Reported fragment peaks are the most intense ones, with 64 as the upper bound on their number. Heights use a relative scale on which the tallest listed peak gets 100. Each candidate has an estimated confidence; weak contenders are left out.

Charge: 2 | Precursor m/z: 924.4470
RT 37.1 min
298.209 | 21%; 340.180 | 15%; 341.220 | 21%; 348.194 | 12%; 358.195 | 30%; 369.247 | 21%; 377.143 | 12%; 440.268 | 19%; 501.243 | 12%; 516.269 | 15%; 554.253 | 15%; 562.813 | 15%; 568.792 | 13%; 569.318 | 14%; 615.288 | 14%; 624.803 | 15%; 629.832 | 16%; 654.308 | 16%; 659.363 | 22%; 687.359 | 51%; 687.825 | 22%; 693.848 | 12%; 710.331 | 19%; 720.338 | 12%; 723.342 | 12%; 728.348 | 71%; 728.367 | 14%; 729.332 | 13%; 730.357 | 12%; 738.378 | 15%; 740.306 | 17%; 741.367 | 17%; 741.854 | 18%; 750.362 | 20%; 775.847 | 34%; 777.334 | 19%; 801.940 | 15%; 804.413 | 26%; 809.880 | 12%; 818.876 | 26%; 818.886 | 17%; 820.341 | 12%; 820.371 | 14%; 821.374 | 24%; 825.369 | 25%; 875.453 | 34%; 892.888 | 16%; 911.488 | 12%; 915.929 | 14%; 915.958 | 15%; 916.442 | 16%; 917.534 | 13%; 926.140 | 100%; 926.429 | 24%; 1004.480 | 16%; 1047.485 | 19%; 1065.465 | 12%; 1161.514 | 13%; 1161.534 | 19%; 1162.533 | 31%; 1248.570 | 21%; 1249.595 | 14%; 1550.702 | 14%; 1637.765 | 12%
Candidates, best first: {"VVVAAC(cam)SPLMHEDTYR": "fairly high"}
Calculated mass: 1846.8706 Da; Precursor mass error: +4.8 ppm; Share of listed intensity explained: 19%; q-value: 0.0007; Protein: CoB--CoM heterodisulfide reductase iron-sulfur subunit A (NEF87_002030, A0ABY6HQG4); Species: Candidatus Lokiarchaeum; Measured neutral mass: 1846.879 Da
Fragment assignments: 298.209 b3 | 369.247 b4 | 554.253 y4 | 687.359 b7 | 775.847 y13^2 | 820.371 y6 | 825.369 y14^2 | 915.929 prec-NH3^2 | 1161.534 y9 | 1248.570 y10 | 1550.702 y13

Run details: This sample is of Candidatus Lokiarchaeum ossiferum origin. Experimental condition: material: formaldehyde-crosslinked cell lysate; treatment: IgG beads (control); extract: immunoprecipitation, on-bead digest. The enzyme used for digestion was trypsin. The mass spectrometer used for acquisition was timsTOF HT.